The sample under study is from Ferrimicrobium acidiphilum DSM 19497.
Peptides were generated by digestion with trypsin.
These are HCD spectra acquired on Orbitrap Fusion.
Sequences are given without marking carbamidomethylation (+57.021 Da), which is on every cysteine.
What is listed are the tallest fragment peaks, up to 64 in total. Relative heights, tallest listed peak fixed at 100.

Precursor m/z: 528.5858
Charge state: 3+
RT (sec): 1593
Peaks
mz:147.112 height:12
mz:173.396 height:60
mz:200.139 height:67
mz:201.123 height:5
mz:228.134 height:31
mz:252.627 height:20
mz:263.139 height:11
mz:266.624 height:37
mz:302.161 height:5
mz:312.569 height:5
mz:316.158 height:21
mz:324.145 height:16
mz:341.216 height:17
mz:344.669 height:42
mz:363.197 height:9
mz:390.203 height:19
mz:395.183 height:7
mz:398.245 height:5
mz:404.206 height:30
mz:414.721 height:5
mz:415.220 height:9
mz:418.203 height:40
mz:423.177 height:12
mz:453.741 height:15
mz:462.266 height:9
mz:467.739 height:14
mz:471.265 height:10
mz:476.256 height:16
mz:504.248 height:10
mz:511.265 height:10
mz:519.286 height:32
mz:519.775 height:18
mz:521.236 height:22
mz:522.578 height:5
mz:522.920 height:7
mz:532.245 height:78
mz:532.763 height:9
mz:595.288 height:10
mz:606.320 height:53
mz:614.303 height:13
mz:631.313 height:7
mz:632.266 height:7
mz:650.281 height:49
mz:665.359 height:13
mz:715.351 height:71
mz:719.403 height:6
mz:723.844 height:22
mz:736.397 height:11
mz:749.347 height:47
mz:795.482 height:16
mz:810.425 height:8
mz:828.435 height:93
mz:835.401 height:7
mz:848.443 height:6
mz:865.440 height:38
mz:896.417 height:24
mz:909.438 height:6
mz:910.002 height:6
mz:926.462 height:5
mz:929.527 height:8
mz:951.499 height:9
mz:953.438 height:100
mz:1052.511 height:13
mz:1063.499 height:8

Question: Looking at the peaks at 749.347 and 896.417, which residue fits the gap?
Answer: Spacing 147.070 -> phenylalanine (F), residue mass 147.068.

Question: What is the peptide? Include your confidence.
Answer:
1. HWAHVGFVEMGGEK (99%)

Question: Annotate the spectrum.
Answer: 147.112 -> y1, 266.624 -> b4++, 316.158 -> b5++, 324.145 -> b2, 344.669 -> b6++, 390.203 -> y4, 395.183 -> b3, 418.203 -> b7++, 467.739 -> b8++, 504.248 -> a4, 521.236 -> y5, 522.578 -> precursor-H2O+++, 532.245 -> b4, 595.288 -> y11++, 631.313 -> b5, 632.266 -> y6-H2O, 650.281 -> y6, 723.844 -> y13++, 749.347 -> y7, 835.401 -> b7, 896.417 -> y8, 953.438 -> y9, 1052.511 -> y10, 1063.499 -> b9

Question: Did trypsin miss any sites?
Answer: No site was missed.

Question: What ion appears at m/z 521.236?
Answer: That's y5 at m/z 521.236, in other words the last 5 residues (MGGEK), charge 1+.

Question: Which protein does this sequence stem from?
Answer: Cysteine--tRNA ligase (cysS2, A0A0D8FT03), residues 251 to 264.